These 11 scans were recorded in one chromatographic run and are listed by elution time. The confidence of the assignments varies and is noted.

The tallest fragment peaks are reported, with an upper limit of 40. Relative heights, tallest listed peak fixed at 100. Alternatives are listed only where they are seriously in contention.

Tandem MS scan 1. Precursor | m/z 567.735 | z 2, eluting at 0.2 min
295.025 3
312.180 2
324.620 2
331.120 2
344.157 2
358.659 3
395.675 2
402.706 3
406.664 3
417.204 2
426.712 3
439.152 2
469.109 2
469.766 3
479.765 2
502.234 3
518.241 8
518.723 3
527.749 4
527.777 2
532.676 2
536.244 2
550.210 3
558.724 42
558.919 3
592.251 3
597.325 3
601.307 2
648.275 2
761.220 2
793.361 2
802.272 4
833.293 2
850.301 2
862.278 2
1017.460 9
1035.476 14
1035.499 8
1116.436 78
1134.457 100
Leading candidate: QREESY(ph)SR
Estimated confidence: less likely, 30%
Other contenders: QREESYS(ph)R (less likely, 20%); QREES(ph)YSR (less likely, 5%); something else (about even, 45%)
The fragments leave the site open.
Peak assignments (best match): 850.30 y6 | 558.72 parent-H2O 2+ | 1134.46 parent

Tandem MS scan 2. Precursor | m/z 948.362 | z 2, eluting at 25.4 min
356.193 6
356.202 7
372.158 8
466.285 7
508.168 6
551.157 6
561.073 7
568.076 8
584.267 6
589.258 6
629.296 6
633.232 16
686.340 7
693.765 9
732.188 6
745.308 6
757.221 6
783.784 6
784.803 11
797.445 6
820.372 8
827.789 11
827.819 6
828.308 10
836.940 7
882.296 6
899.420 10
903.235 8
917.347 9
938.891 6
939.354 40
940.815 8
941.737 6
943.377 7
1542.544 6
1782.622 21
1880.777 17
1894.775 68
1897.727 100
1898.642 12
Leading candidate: IQNTGDYY(ph)DLY(ph)GGEK
Estimated confidence: about even, 50%
Other contenders: IQNTGDY(ph)YDLY(ph)GGEK (less likely, 35%); something else (less likely, 15%)
The fragments leave the site open.
Species: Homo sapiens
Peak assignments (best match): 633.23 y5 | 827.79 y13 2+ | 1782.62 y14 | 356.19 b3 | 629.30 b6 | 939.35 parent-H2O 2+

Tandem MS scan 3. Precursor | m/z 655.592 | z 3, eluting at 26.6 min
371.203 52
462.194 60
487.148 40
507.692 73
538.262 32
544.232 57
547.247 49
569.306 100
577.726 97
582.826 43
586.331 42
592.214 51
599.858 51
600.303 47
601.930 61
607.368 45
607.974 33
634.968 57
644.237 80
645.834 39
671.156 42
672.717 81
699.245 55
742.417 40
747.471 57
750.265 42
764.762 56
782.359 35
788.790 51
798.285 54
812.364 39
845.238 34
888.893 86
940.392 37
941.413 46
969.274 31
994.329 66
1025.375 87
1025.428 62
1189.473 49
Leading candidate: DRVPTY(ph)QY(ph)NMNFEK
Estimated confidence: highly likely, 90%
Other contenders: none
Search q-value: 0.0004 | Species: Homo sapiens
Peak assignments: 782.36 y6 | 1025.38 y7 | 371.20 b3 | 569.31 b5 | 940.39 b7 | 592.21 b8 2+ | 788.79 y11-H2O 2+ | 462.19 b7-NH3 2+

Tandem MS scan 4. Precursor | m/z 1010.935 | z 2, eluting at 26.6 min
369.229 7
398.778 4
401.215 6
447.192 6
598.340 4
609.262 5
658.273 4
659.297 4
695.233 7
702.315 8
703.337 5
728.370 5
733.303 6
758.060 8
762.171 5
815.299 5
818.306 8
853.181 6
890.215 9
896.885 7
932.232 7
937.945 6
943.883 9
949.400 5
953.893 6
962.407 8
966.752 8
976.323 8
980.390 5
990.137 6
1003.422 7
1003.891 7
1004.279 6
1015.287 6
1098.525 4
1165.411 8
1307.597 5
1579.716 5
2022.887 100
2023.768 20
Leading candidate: GFTGIDSDY(ph)EKPETPER
Estimated confidence: about even, 50%
Other contenders: GFTGIDS(ph)DYEKPETPER (less likely, 10%); something else (about even, 40%)
The fragments leave the site open.
Peak assignments (best match): 401.22 y3 | 728.37 y6 | 1165.41 b10

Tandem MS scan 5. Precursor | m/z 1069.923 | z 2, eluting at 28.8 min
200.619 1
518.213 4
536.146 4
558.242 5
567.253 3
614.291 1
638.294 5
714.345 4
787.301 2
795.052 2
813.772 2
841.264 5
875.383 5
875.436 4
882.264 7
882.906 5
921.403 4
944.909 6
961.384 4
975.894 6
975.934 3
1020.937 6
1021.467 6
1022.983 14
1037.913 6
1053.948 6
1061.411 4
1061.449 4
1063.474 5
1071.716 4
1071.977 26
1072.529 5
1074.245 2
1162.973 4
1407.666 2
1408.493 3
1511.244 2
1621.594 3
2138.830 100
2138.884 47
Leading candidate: SDSDLLTC(cam)S(ph)PTEDATM(ox)GSR
Estimated confidence: about even, 45%
Other contenders: SDSDLLTC(cam)SPT(ph)EDATM(ox)GSR (less likely, 5%); SDSDLLT(ph)C(cam)SPTEDATM(ox)GSR (less likely, 5%); something else (about even, 45%)
The fragments leave the site open.
Peak assignments (best match): 567.25 y5 | 638.29 y6 | 1621.59 y14 | 518.21 b5 | 961.38 b9-H3PO4 | 1020.94 parent-H3PO4 2+ | 1037.91 parent-CH4SO 2+ | 1061.41 parent-NH3 2+ | 2138.83 parent

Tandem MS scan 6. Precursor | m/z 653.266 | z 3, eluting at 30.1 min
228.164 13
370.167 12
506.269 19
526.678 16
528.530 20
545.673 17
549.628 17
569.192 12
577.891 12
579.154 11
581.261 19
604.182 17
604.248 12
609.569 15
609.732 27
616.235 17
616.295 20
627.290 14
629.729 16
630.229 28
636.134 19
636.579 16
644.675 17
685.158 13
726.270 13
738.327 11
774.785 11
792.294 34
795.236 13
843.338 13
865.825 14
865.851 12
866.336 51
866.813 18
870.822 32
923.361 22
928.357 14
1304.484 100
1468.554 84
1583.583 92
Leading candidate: LNFDYSY(ph)GYQEHGER
Estimated confidence: more likely than not, 70%
Other contenders: LNFDYSYGY(ph)QEHGER (less likely, 15%)
The fragments leave the site open.
Species: Homo sapiens
Peak assignments (best match): 627.29 y5 | 609.73 y9 2+ | 1468.55 y11 | 1583.58 y12 | 792.29 y12 2+ | 528.53 y12 3+ | 865.83 y13 2+ | 726.27 y11-NH3 2+

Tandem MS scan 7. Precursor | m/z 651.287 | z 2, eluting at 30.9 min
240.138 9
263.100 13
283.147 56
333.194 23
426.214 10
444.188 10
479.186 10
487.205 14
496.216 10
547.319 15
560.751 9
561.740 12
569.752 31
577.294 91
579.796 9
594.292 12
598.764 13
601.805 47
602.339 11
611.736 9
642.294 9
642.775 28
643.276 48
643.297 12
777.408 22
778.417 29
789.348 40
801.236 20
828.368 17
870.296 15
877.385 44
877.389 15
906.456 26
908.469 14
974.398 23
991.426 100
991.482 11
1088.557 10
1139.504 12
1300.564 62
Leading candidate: YFNSY(ph)TLTGR
Estimated confidence: highly likely, 95%
Other contenders: none
Species: Homo sapiens
Peak assignments: 547.32 y5 | 877.39 y7 | 991.43 y8 | 496.22 y8 2+ | 569.75 y9 2+ | 974.40 y8-NH3 | 560.75 y9-H2O 2+ | 283.15 a2 | 642.78 parent-NH3 2+

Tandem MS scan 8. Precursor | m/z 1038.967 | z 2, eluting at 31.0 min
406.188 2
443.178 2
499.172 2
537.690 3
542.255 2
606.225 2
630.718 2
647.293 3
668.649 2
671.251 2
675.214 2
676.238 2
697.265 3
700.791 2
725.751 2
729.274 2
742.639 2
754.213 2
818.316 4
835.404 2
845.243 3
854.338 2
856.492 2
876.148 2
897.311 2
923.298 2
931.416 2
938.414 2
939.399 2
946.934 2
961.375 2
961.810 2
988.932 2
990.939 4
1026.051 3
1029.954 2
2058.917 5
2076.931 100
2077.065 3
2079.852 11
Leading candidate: LSDTTEYQPILSSYS(ph)HR
Estimated confidence: less likely, 25%
Other contenders: LSDTTEYQPILSS(ph)YSHR (less likely, 25%); LSDTTEYQPILSSY(ph)SHR (less likely, 5%); something else (about even, 45%)
The fragments leave the site open.
Peak assignments (best match): 729.27 y5 | 647.29 b6 | 938.41 b8 | 1029.95 parent-H2O 2+ | 2076.93 parent

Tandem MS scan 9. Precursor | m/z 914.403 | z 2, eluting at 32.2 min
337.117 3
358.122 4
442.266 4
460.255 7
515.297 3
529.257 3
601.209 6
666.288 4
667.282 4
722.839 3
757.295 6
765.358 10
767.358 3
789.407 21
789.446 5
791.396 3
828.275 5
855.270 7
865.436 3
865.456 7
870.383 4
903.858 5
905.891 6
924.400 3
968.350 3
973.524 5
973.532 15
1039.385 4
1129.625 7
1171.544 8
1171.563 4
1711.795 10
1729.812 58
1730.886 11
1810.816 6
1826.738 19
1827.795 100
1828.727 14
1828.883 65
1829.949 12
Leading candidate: C(cam)S(ph)QDQGVLASELAQNK
Estimated confidence: highly likely, 90%
Other contenders: none
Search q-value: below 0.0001 | Species: Homo sapiens
Peak assignments: 460.26 y4 | 789.41 y7 | 973.53 y9 | 1129.63 y11 | 855.27 b7 | 968.35 b8 | 1039.39 b9 | 358.12 b3-H3PO4 | 601.21 b5-H3PO4 | 757.30 b7-H3PO4 | 870.38 b8-H3PO4 | 905.89 parent-NH3 2+ | 1827.80 parent

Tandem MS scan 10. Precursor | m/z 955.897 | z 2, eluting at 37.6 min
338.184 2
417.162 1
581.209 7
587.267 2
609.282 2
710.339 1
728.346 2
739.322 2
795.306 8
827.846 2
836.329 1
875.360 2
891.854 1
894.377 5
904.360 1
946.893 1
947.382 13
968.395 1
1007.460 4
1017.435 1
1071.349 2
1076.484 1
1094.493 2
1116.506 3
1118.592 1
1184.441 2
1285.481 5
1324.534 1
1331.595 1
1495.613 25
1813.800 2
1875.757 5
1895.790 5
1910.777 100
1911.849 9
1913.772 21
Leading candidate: AGLSEEDDSLVDVY(ph)YR
Estimated confidence: more likely than not, 80%
Other contenders: AGLSEEDDSLVDVYY(ph)R (less likely, 10%)
The fragments leave the site open.
Species: Homo sapiens
Peak assignments (best match): 338.18 y2 | 581.21 y3 | 795.31 y5 | 894.38 y6 | 1007.46 y7 | 1094.49 y8 | 1324.53 y10 | 587.27 b6 | 904.36 b9 | 1017.44 b10 | 1116.51 b11 | 1076.48 y8-H2O | 946.89 parent-H2O 2+

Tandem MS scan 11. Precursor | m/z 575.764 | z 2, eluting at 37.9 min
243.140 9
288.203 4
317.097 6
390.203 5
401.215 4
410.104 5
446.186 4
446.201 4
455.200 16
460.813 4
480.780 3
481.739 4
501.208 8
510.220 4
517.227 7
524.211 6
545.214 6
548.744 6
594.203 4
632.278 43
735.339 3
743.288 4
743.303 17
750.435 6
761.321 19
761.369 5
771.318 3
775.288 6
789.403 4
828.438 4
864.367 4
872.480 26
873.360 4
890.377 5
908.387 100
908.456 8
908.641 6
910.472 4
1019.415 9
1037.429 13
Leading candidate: LEFETY(ph)LR
Estimated confidence: almost certain, 99%
Other contenders: none
Species: Homo sapiens
Peak assignments: 288.20 y2 | 632.28 y4 | 761.32 y5 | 908.39 y6 | 1037.43 y7 | 390.20 b3 | 743.30 y5-H2O | 890.38 y6-H2O | 446.19 y6-NH3 2+ | 1019.42 y7-H2O | 510.22 y7-H2O 2+

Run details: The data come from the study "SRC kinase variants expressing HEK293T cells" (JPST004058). The sample is from Homo sapiens. Protease for the digest: trypsin.